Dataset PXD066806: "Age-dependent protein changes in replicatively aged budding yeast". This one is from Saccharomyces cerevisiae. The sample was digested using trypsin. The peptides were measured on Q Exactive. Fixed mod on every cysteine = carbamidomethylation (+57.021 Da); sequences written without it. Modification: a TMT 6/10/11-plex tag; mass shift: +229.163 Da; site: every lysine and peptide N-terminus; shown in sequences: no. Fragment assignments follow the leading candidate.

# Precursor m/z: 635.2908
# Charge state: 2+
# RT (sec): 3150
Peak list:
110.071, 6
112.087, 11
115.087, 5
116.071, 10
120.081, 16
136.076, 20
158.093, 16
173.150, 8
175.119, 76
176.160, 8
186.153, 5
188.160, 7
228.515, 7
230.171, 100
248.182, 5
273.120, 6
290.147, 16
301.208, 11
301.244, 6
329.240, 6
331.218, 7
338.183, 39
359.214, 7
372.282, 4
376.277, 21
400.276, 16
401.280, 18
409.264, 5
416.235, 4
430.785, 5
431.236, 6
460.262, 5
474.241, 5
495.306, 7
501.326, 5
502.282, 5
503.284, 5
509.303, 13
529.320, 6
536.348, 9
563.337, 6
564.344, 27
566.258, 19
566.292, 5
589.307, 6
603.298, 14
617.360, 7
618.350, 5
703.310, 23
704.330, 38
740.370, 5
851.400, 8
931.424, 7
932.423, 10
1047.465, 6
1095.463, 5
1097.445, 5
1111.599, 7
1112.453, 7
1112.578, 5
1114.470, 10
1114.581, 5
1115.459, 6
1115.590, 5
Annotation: y1 175.12, y2 290.15, y4 566.26, b1 331.22, b2 460.26, b3 589.31, b4 704.33, b5 851.40, b7 1095.46, y1-NH3 158.09, y2-NH3 273.12, imm(R-NH3) 112.09, imm(F) 120.08, cleaved tag 230.17
Peptide call: TEEDFEDR
Reliability: confident
Monoisotopic mass: 1268.5724 Da; Precursor mass error: -4.2 ppm; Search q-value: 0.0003; Precursor neutral mass: 1268.567 Da